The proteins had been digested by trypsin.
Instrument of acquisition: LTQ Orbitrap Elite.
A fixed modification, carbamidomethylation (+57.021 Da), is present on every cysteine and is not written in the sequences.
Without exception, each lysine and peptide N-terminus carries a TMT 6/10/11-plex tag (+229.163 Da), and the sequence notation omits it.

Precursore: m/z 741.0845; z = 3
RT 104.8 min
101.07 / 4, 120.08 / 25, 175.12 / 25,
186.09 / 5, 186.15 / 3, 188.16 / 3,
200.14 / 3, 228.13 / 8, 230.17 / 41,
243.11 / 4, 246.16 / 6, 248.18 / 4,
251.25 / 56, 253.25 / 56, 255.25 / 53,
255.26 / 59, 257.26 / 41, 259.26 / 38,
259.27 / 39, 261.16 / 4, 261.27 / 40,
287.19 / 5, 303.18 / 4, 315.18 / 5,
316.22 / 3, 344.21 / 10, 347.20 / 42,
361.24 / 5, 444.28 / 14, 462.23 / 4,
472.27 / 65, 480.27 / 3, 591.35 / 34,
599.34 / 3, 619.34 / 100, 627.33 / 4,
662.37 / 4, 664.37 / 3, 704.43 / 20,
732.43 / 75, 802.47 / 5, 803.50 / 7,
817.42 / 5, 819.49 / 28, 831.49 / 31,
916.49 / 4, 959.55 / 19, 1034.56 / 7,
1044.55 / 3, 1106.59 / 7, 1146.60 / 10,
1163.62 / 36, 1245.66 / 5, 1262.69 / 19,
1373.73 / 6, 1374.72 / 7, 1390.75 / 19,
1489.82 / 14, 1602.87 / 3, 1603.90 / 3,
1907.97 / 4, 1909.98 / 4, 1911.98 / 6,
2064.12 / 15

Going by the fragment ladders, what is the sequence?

Precursor m/z = 741.0845, charge = 3+, neutral mass = 2220.232 Da.

From a start of water plus a proton (19.018), the y ions read from the C-terminal end:
y1 175.12: +156.10 = R
y2 246.16: +71.04 = A
y3 347.20: +101.04 = T
y4 462.23: +115.03 = D
y5 819.49: +357.26 = K(+229.16)
y 1163.62: +344.13 = an unresolved gap
y 1262.69: +99.07 = V
y 1390.75: +128.06 = Q
y 1489.82: +99.07 = V
From the end of the y ladder to the whole peptide (MH+): 731.42 = an unresolved gap

b-ion series, N-terminus onward, starting at 1.007 (a proton):
b1 287.19: +286.18 = G with the terminal +229.16
b2 344.21: +57.02 = G
b3 472.27: +128.06 = Q
b4 619.34: +147.07 = F
b5 732.43: +113.09 = L/I
b6 831.49: +99.06 = V
b7 959.55: +128.06 = Q

That gives GGQFLVQV[344.13 Da]KDTAR; these steps do not settle the rest. Mass does not tell L from I, so L stands for either.

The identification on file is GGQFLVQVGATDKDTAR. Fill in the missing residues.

344.13 = GATD (calculated 344.133)
Whole peptide: calculated 2220.227 Da, measured 2220.232.

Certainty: 0.99
Assigned peaks: 101.07 immonium Q, 120.08 immonium F, 175.12 y1, 186.09 int. GQ, 200.14 int. VQ-CO, 228.13 int. VQ, 230.17 intact tag, 246.16 y2, 261.16 int. FL, 287.19 b1, 316.22 a2, 344.21 b2, 347.20 y3, 444.28 a3, 462.23 y4, 472.27 b3, 591.35 a4, 619.34 b4, 704.43 a5, 732.43 b5, 802.47 y5-NH3, 803.50 a6, 819.49 y5, 831.49 b6, 959.55 b7, 1146.60 y9-NH3, 1163.62 y9, 1245.66 y10-NH3, 1262.69 y10, 1373.73 y11-NH3, 1374.72 y11-NH3 isotope, 1390.75 y11, 1489.82 y12